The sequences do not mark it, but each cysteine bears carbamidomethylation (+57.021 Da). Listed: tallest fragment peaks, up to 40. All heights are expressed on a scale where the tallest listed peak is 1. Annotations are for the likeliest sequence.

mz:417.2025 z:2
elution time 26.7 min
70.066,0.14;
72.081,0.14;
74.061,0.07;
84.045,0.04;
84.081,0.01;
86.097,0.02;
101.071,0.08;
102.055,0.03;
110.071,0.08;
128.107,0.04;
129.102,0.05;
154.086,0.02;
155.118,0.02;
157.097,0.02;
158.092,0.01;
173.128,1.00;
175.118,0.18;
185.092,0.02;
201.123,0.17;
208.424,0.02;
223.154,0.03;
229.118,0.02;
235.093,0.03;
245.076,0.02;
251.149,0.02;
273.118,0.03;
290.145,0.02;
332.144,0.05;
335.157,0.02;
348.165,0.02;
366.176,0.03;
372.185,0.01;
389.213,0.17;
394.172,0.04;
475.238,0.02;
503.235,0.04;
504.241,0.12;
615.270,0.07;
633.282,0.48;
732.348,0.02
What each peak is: 175.12 y1 +R | 290.15 y2 +D | 389.21 y3 +V | 504.24 y4 +D | 633.28 y5 +E | 732.35 y6 +V | 201.12 b2 +TV | 158.09 y1-NH3 | 273.12 y2-NH3 | 372.19 y3-NH3 | 615.27 y5-H2O | 74.06 a1 | 173.13 a2 | 229.12 internal-VE | 245.08 internal-ED | 72.08 imm V | 84.05 imm E-H2O | 102.06 imm E
What it could be:
  TVEDVDR, 0.99
Mods: none | Chemical formula: C33H56N10O15 | Theoretical neutral mass: 832.3927 Da | Precursor mass error: -2.7 ppm | Source protein: F420-dependent glucose-6-phosphate dehydrogenase (fgd, A0A9R0NWI9) | Position in protein: 218-224 | Protein's organism: Amycolatopsis mediterranei

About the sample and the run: Material from Amycolatopsis mediterranei S699 was analysed. Sample conditions: material: cells. The digestion used trypsin. Instrument | Q Exactive.